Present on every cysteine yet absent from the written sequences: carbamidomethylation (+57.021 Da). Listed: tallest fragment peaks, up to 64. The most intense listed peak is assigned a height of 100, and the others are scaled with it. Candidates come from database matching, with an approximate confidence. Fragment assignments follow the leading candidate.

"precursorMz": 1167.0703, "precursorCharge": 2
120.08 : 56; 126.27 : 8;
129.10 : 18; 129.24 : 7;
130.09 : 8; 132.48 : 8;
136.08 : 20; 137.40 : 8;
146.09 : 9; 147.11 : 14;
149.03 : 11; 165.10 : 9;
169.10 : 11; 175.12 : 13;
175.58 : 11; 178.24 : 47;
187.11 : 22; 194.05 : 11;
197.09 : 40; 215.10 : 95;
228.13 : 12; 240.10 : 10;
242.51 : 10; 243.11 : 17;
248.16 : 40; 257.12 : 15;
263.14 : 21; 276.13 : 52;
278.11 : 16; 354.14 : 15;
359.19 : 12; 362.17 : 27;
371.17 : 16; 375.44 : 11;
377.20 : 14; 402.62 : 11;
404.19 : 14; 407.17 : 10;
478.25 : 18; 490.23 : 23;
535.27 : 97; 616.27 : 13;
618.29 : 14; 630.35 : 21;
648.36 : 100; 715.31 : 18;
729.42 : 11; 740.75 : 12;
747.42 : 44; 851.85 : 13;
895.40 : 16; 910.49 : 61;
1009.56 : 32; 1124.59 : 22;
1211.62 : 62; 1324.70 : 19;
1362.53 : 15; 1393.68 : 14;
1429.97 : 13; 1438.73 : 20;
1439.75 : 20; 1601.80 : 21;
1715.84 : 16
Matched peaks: {"y1": 147.11, "y2": 248.16, "y3": 377.20, "y4": 478.25, "y5": 535.27, "y6": 648.36, "y7": 747.42, "y8": 910.49, "y9": 1009.56, "y10": 1124.59, "y11": 1211.62, "y12": 1324.70, "y13": 1438.73, "y14": 1601.80, "y15": 1715.84, "b2": 215.10, "b3": 362.17, "b4": 490.23, "b5": 618.29, "b7": 895.40, "y1-H2O": 129.10, "y1-NH3": 130.09, "y3-H2O": 359.19, "y6-H2O": 630.35, "y7-H2O": 729.42, "b2-H2O": 197.09, "b6-NH3": 715.31, "a2": 187.11, "int(NL)": 228.13, "int(QN)": 243.11, "int(QQ)": 257.12, "int(VY)": 263.14, "int(FQ)": 276.13, "int(NY)": 278.11, "int(QQN)": 371.17, "int(FQQ)": 404.19, "imm F": 120.08, "imm Y": 136.08}
Candidate: (ac)-TAFQQNYNLSDVYVLGTETK
Reliability: likely, 80%
Observed mass: 2332.126 Da

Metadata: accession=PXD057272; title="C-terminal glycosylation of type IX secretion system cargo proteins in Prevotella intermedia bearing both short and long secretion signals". Source species: Prevotella intermedia ATCC 25611 = DSM 20706. The sample: strain: ATCC 25611; medium: brain-heart infusion and tryptic soy broth with hemin, vitamin K and cysteine; time: 24 h growth. enzyme=trypsin. For these measurements the instrument was Orbitrap Fusion Lumos.